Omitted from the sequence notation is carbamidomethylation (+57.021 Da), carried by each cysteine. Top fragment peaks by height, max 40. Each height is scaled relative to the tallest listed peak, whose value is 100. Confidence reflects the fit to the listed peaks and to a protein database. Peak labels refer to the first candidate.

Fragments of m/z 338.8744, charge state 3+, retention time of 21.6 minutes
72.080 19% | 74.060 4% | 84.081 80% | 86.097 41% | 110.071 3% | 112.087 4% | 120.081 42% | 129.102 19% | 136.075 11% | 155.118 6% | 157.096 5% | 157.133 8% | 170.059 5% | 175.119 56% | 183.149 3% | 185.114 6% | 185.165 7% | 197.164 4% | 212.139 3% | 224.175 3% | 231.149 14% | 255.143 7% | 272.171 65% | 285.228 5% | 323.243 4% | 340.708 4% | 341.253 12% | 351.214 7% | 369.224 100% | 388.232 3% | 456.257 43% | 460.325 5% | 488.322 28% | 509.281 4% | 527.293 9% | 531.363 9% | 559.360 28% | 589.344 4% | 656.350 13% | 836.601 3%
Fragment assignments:
m/z 175.119: y1 +R
m/z 272.171: y2 +P
m/z 369.224: y3 +P
m/z 185.114: y3(2+)
m/z 456.257: y4 +S
m/z 527.293: y5 +A
m/z 341.253: b3 +KIV
m/z 488.322: b4 +F
m/z 559.360: b5 +A
m/z 255.143: y2-17
m/z 351.214: y3-18
m/z 509.281: y5-18
m/z 656.350: y6-18
m/z 224.175: b2-18
m/z 323.243: b3-18
m/z 460.325: a4
m/z 531.363: a5
m/z 72.080: immonium V
m/z 84.081: immonium K-17
m/z 86.097: immonium L/I
m/z 112.087: immonium R-17
m/z 120.081: immonium F
ID: KIVFASPPR
How sure: near certain
PTMs: none | Calculated monoisotopic mass: 1013.6022 Da | Explained intensity: 84% | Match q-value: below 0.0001 | Protein: Histidine biosynthesis trifunctional protein (SMACR_02870, A0A8S8ZWA6) | Protein positions: 585-593 | Protein's organism: Sordaria macrospora

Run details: The sample derives from Sordaria macrospora. Experimental condition: strain: R19027 (wild type); genotype: wild type; genome: PRJNA391581; material: mycelium; time: 7 days; medium: BMM liquid medium; method: trypsin digestion, pH 8. Digestion: trypsin.